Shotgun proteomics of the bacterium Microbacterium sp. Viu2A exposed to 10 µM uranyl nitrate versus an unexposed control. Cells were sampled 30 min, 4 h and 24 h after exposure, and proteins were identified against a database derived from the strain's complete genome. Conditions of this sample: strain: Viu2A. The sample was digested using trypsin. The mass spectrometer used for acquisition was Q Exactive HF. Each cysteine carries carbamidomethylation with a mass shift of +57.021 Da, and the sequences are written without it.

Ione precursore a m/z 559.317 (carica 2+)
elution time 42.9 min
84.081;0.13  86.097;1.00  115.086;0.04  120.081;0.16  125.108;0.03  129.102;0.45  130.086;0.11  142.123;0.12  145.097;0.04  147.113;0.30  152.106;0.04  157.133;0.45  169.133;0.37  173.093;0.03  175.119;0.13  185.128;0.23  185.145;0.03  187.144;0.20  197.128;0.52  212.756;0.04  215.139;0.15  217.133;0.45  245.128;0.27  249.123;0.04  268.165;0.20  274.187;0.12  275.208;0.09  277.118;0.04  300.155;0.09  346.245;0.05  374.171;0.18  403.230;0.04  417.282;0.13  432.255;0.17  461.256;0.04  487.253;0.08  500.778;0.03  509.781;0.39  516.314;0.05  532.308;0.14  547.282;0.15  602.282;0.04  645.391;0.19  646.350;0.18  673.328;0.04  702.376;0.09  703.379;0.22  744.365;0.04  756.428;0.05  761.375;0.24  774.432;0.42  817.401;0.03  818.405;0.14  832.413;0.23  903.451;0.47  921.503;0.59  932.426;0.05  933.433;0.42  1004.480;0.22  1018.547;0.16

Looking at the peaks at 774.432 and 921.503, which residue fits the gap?
gap=147.071; residue=phenylalanine (F); residue mass=147.068

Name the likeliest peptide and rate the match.
VPFEIDAAKK (almost certain, 99%)

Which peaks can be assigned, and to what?
| m/z | ion |
|---|---|
| 147.11 | y1 +K |
| 275.21 | y2 +K |
| 346.25 | y3 +A |
| 417.28 | y4 +A |
| 532.31 | y5 +D |
| 645.39 | y6 +I |
| 774.43 | y7 +E |
| 921.50 | y8 +F |
| 461.26 | y8++ |
| 1018.55 | y9 +P |
| 509.78 | y9++ |
| 197.13 | b2 +VP |
| 129.10 | y1-H2O |
| 130.09 | y1-NH3 |
| 756.43 | y7-H2O |
| 500.78 | y9-H2O++ |
| 169.13 | a2 |
| 217.13 | int. PF-CO |
| 245.13 | int. PF |
| 249.12 | int. FE-CO |
| 277.12 | int. FE |
| 374.17 | int. PFE |
| 487.25 | int. PFEI |
| 602.28 | int. PFEID |
| 84.08 | K-NH3 immonium |
| 86.10 | L/I immonium |
| 120.08 | F immonium |
Probable co-eluting peptide: LADDGEIEVR, 2+, precursor 558.78. Ions: y1 175.12, b2 185.13, y2 274.19, b3 300.16, y3 403.23, y4 516.31, y6 702.38, y7 817.40, y8 932.43